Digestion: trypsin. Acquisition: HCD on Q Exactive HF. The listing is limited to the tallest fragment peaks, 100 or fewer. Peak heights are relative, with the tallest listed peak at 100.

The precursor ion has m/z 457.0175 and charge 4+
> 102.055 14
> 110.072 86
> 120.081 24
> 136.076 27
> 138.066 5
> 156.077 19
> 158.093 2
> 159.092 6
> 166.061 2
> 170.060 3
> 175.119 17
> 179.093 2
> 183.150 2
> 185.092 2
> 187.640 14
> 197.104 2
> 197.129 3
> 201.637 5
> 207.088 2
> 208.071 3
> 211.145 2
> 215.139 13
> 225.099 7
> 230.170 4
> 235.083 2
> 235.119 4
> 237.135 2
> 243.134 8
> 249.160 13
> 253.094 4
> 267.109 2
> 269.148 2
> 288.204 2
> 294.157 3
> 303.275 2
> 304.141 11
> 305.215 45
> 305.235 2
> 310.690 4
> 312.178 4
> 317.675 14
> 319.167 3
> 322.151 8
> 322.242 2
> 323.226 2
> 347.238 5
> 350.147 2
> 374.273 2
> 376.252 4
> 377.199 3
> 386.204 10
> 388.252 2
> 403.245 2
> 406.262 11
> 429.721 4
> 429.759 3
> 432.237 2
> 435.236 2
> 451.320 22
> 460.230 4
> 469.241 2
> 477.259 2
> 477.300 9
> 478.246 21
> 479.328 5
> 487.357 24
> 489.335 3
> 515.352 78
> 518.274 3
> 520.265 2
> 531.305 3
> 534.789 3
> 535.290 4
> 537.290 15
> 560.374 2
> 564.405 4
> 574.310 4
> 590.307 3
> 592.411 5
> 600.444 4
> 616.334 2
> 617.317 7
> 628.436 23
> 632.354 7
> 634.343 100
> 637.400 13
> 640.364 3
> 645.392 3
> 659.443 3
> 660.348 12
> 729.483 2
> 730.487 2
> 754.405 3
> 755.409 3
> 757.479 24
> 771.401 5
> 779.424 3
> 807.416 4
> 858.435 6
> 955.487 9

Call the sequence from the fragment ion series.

The precursor, m/z 457.0175 with charge state 4+, has neutral mass 1824.041 Da.

y ladder, starting at 19.018 for water plus a proton, read from the C-terminus:
y1 175.119: +156.101 = R
y2 312.178: +137.059 = H
y4 537.290: +225.112 = possibly P + Q
y5 634.343: +97.053 = P
y6 771.401: +137.058 = H
y7 858.435: +87.034 = S
y8 955.487: +97.052 = P
Interval from the last y ion to the full peptide (MH+): 869.56 = a gap that this step does not resolve

b series, N-terminal end first, starting from the mass of a proton (1.007):
b2 515.352: +514.345 = possibly L/I + P, after taking off the terminal +304.21
b3 628.436: +113.084 = L/I
b4 757.479: +129.043 = E

Given the precursor mass, the b ion at 757.479 and the y ion at 955.487 break bonds that are 113.09 apart: L/I

So far the sequence reads <gap 514.345>LELPSHP<gap 225.112>HR, with masses in place of the unread parts. Leu and Ile weigh the same, so both are written L.

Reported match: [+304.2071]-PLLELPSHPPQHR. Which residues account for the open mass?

514.345 Da is [+304.2071]-PL, whose residues add up to 514.344.
225.112 Da is PQ, whose residues add up to 225.111.
The whole peptide comes to 1824.033 Da, against 1824.041 measured.

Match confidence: 99%
Assigned peaks:
y1: 175.119
y2: 312.178
y4: 537.290
y4++: 269.148
y5: 634.343
y5++: 317.675
y6: 771.401
y6++: 386.204
y7: 858.435
y7++: 429.721
y8: 955.487
y8++: 478.246
y8+++: 319.167
y9++: 534.789
b2: 515.352
b3: 628.436
b4: 757.479
y1-NH3: 158.093
y4-NH3: 520.265
y5-NH3: 617.317
y8-H2O++: 469.241
y10-H2O++: 590.307
a1: 374.273
a2: 487.357
a3: 600.444
a4: 729.483
internal LP-CO: 183.150
internal PS: 185.092
internal SH-CO: 197.104
internal SH-H2O: 207.088
internal LP: 211.145
internal LE-CO: 215.139
internal SH: 225.099
internal HP: 235.119
internal LE: 243.134
internal PSH-H2O: 304.141
internal PSH: 322.151
internal LPSH: 435.236
internal HPPQ: 460.230
immonium E: 102.055
immonium H: 110.072
intact tag: 305.215
y9++ isotope: 535.290